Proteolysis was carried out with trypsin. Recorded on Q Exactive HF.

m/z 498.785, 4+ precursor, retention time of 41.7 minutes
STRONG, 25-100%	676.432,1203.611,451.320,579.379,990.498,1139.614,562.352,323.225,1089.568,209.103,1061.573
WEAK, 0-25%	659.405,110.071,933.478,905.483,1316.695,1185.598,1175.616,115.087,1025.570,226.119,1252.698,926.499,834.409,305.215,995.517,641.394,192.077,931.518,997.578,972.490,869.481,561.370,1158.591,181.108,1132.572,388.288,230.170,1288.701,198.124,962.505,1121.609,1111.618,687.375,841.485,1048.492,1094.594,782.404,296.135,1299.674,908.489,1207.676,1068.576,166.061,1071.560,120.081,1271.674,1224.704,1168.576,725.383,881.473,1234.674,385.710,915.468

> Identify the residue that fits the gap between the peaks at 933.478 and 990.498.
With a residue mass of 57.021, glycine (G) matches the gap of 57.020.

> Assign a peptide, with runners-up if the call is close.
{"(+304.21)-AHSSM(+15.99)VGVNLPQK(+304.21)": 0.98}

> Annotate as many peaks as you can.
y(1)+ (451.320) | y(2)+ (579.379) | y(3)+ (676.432) | b(4)+ (687.375) | b(5)+ (834.409) | b(6)+ (933.478) | b(7)+ (990.498) | b(8)+ (1089.568) | b(9)+ (1203.611) | b(10)+ (1316.695) | y(2)-H2O+ (561.370) | y(2)-NH3+ (562.352) | y(3)-NH3+ (659.405) | b(6)-CH4SO+ (869.481) | b(6)-H2O+ (915.468) | b(7)-CH4SO+ (926.499) | b(7)-H2O+ (972.490) | b(8)-CH4SO+ (1025.570) | b(8)-H2O+ (1071.560) | b(9)-CH4SO+ (1139.614) | b(9)-H2O+ (1185.598) | b(10)-CH4SO+ (1252.698) | b(10)-NH3+ (1299.674) | a(6)+ (905.483) | a(7)+ (962.505) | a(8)+ (1061.573) | a(9)+ (1175.616) | a(10)+ (1288.701) | internal PQ-CO (198.124) | internal PQ (226.119) | Imm-H (110.071) | whole tag (305.215)

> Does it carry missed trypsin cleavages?
There are none.